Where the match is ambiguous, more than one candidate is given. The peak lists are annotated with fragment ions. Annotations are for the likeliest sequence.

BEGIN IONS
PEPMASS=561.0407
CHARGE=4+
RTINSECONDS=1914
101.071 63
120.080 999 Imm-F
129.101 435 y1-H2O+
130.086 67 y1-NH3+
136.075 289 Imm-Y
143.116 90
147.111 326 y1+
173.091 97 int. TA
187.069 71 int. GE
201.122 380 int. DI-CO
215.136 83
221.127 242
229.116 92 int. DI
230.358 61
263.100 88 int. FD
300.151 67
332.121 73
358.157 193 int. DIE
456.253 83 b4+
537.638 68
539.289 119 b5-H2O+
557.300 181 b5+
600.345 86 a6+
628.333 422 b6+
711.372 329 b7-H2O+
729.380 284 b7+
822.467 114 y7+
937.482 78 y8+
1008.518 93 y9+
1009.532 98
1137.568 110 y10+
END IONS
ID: LRGETATFDIEADGKVYVEK
Confidence: 90%
Mods: none
Calculated monoisotopic mass: 2240.1325 Da
Mass error: +0.5 ppm
Intensity explained: 85%
Species: Vibrio cholerae
Neutral mass: 2240.134 Da
Order not shown by the fragments: L1-E4, F8-I10, G14-E19

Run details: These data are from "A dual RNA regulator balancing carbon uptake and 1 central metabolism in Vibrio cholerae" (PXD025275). Organism(s): Vibrio cholerae O1 biovar El Tor str. N16961. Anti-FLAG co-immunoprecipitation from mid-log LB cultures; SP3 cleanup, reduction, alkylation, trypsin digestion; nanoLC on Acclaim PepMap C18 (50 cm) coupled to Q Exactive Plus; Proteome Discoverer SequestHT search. Sample details: material: cell lysate immunoprecipitate; genotype: wild type with empty vector control; treatment: anti-FLAG pull-down; medium: LB; time: mid-log phase. Protein cleavage by trypsin. Instrument: Q Exactive Plus (fragmentation by HCD).